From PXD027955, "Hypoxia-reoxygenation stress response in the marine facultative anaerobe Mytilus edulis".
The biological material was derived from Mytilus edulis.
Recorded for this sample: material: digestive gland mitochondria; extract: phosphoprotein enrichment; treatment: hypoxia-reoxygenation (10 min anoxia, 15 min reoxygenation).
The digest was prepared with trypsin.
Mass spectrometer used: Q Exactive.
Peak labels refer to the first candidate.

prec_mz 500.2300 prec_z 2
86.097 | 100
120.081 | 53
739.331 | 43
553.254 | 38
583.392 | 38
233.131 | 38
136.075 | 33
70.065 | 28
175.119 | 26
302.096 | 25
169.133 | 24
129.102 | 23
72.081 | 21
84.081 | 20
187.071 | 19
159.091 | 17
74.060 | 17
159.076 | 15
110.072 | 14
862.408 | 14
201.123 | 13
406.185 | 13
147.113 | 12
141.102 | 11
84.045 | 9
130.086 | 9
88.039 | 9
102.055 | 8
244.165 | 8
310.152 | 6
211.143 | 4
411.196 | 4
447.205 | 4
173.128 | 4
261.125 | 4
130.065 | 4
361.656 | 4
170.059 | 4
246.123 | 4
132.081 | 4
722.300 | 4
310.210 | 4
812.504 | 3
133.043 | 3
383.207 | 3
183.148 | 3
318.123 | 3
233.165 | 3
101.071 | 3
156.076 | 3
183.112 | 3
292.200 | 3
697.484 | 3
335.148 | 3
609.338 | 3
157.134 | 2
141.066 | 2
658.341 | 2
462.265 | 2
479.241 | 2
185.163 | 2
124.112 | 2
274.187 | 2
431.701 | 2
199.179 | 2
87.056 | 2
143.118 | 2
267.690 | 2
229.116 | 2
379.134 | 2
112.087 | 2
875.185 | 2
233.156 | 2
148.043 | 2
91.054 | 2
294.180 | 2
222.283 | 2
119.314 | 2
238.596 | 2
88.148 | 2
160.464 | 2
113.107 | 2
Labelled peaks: 175.119: y1 +R; 335.148: y2 +C[Carbamidomethyl]; 406.185: y3 +A; 553.254: y4 +F; 739.331: y5 +W; 261.125: b2 +M[Oxidation]L; 447.205: b3 +W; 318.123: y2-NH3; 722.300: y5-NH3; 361.656: y5-NH3^2; 383.207: b3-CH4SO; 233.131: a2; 86.097: imm(L/I); 112.087: imm(R-NH3); 120.081: imm(F); 133.043: imm(C(cam)); 159.091: imm(W)
ID: M[Oxidation]LWFAC[Carbamidomethyl]R - secure
Modifications: oxidation on M1 and carbamidomethylation on C6
Chemical formula: C45H66N12O10S2
Calculated mass: 998.4466 Da
Matched intensity: 42%
Bond coverage: 5 of 6
Species: Mytilus edulis
Order not fixed by the main ion series: M1-L2